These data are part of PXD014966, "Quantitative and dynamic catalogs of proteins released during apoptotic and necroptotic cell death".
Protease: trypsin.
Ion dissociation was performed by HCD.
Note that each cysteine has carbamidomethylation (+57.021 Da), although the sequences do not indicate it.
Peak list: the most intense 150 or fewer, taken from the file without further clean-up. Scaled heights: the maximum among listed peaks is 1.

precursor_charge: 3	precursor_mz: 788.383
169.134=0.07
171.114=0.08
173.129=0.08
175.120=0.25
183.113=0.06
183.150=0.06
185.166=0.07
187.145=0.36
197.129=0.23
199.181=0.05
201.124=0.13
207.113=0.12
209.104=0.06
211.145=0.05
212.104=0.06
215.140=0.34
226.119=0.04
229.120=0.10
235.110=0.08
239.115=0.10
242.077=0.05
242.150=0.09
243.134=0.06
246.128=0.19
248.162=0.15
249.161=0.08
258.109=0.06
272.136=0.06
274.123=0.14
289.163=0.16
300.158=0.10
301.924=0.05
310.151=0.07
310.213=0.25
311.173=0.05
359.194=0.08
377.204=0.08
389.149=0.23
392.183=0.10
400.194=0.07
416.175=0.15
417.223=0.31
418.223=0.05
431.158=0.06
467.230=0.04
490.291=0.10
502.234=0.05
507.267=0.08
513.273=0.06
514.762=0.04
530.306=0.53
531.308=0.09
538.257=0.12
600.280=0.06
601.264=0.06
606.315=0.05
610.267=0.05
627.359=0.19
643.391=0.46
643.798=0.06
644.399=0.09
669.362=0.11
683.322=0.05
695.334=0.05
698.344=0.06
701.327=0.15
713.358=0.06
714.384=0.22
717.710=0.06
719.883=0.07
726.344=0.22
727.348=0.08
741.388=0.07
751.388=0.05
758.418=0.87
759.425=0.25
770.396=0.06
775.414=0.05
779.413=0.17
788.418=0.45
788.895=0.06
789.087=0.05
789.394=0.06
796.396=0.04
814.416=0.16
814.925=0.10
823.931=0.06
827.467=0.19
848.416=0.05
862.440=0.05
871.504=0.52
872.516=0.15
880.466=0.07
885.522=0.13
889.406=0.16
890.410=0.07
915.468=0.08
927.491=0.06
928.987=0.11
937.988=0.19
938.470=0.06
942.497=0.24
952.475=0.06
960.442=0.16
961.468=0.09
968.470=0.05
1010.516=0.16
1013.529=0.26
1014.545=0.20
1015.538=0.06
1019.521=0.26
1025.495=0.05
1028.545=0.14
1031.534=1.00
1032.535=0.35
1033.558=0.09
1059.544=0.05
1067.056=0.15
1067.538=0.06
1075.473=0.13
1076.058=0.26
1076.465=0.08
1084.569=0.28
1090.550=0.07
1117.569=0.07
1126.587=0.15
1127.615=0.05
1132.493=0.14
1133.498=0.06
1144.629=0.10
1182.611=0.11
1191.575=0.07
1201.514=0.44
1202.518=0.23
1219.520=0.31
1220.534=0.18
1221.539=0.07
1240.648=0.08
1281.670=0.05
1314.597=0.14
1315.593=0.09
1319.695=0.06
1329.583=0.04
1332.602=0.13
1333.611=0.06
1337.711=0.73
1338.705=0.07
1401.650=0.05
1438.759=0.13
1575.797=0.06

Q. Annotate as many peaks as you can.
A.
1031.534: y8
758.418: y6
530.306: y4
871.504: y7
643.391: y5
1201.514: b11-18
1032.535: y8 13C
1219.520: b11
417.223: y3
1013.529: y8-18
759.425: y6 13C
175.120: y1
1202.518: b11-18 13C
389.149: CLD internal
726.344: b6
246.128: IC-28 internal
289.163: y2
960.442: b8
889.406: b7
416.175: b3
274.123: IC internal
1314.597: b12-18
1132.493: b10
201.124: SI internal
1075.473: b9
1332.602: b12
207.113: YA-28 internal
1144.629: y9
229.120: LD internal
644.399: y5 13C
531.308: y4 13C
1315.593: b12-18 13C
242.150: LQ internal
173.129: SI-28 internal
727.348: b6 13C
507.267: y8-18^2+
235.110: YA internal
741.388: y6-17
400.194: y3-17
890.410: b7 13C
272.136: y2-17
212.104: PN internal
1333.611: b12 13C
1133.498: b10 13C
698.344: a6
601.264: b11-18^2+
183.113: SI-18 internal
311.173: PNV internal
502.234: ICLD internal
610.267: b11^2+
418.223: y3 13C

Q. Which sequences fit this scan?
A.
#1 MFHPNVYADGSICLDILQNR (0.99)
Apparently also in the isolation window: LTLYDIAHTPGVAADLSHIETK (3+), giving b2 215.140, y2 248.162, y3 377.204, y4 490.291, b5 606.315, y6 714.384, y7 827.467, b8 927.491, y8 942.497, b9 1028.545, y10 1084.569, y13 1337.711, y14 1438.759